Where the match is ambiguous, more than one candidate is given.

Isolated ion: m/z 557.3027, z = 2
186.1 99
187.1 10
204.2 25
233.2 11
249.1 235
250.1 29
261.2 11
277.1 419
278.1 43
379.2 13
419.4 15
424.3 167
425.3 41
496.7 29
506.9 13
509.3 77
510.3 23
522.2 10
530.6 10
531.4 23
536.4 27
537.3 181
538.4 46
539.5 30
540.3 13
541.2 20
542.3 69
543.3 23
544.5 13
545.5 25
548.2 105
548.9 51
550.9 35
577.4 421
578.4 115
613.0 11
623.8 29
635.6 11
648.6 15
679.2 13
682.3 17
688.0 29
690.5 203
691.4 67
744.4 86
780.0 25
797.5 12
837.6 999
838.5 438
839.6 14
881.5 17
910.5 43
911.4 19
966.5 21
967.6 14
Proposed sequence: FEFLPYLGK
Confidence: high, 99%
Elemental formula: C57H80N10O13 | Precursor error: +0.2 ppm | Cleavages seen: 5 of 8 | Order not fixed by the main ion series: P5-L7, G8-K9
Fragment matches: 204.2 = y2; 577.4 = y5; 690.5 = y6; 837.6 = y7; 966.5 = y8; 277.1 = b2; 424.3 = b3; 537.3 = b4; 910.5 = b7; 186.1 = y2-H2O; 249.1 = a2; 509.3 = a4; 548.2 = precursor-H2O 2+; 425.3 = b3 isotope; 538.4 = b4 isotope; 578.4 = y5 isotope; 691.4 = y6 isotope; 838.5 = y7 isotope; 911.4 = b7 isotope

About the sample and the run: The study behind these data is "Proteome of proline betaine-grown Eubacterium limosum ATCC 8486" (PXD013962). Species of origin: Eubacterium limosum. Sample conditions: strain: ATCC 8486; material: cells; medium: defined medium with 50 mM proline betaine; treatment: growth substrate proline betaine. Proteins were subjected to digestion with trypsin. These spectra were measured on Orbitrap Fusion. Fragments were measured at unit resolution, so match them within 0.5 m/z.